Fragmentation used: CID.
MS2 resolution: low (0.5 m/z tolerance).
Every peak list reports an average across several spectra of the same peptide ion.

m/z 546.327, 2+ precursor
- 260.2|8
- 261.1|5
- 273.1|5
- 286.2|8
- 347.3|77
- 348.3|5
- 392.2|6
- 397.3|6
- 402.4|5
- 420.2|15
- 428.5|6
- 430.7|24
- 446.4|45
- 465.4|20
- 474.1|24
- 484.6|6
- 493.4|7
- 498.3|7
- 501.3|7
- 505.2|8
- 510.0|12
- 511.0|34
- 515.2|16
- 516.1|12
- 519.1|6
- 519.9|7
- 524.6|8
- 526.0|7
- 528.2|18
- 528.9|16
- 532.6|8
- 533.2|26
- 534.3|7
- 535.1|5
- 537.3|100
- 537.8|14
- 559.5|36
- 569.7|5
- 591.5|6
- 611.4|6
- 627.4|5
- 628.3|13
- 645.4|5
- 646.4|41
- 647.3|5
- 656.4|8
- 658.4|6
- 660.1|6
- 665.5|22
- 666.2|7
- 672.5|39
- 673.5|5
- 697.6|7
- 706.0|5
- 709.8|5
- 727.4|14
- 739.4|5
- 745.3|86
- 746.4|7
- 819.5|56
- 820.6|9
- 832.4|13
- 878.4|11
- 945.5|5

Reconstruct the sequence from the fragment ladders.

The precursor at m/z 546.327 with charge 2+ has a neutral mass of 1090.639 Da.

y series, C-terminal residue first, counted from water plus a proton (19.018):
y2 260.2: +241.2 = possibly K/Q + L/I
y3 347.3: +87.1 = S
y4 446.4: +99.1 = V
y5 559.5: +113.1 = L/I
y6 672.5: +113.0 = L/I
y7 819.5: +147.0 = F
Last y ion to MH+: 272.1 = a gap that this step does not resolve

b-ion series, N-terminus onward, starting at 1.007 (a proton):
b 273.1: +272.1 = a gap that this step does not resolve
b 420.2: +147.1 = F
b 533.2: +113.0 = L/I
b 646.4: +113.2 = L/I
b 745.3: +98.9 = V
b 832.4: +87.1 = S
b 945.5: +113.1 = L/I
How far from the last b ion to MH+ minus water? 128.1 = K/Q

So far the sequence reads <272.1>FLLVSL(K/Q), with masses in place of the unread parts. Read L as L or I.

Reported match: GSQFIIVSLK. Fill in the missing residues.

GSQ accounts for the 272.1 gap (calc. 272.112).
The whole peptide comes to 1090.639 Da, against 1090.639 measured.

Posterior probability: 99%
Assigned peaks:
260.2: y2
273.1: b3
347.3: y3
392.2: a4
420.2: b4
446.4: y4
515.2: b5-H2O
533.2: b5
534.3: b5 isotope
537.3: p-H2O++
559.5: y5
628.3: b6-H2O
646.4: b6
647.3: b6 isotope
672.5: y6
673.5: y6 isotope
727.4: b7-H2O
745.3: b7
746.4: b7 isotope
819.5: y7
820.6: y7 isotope
832.4: b8
945.5: b9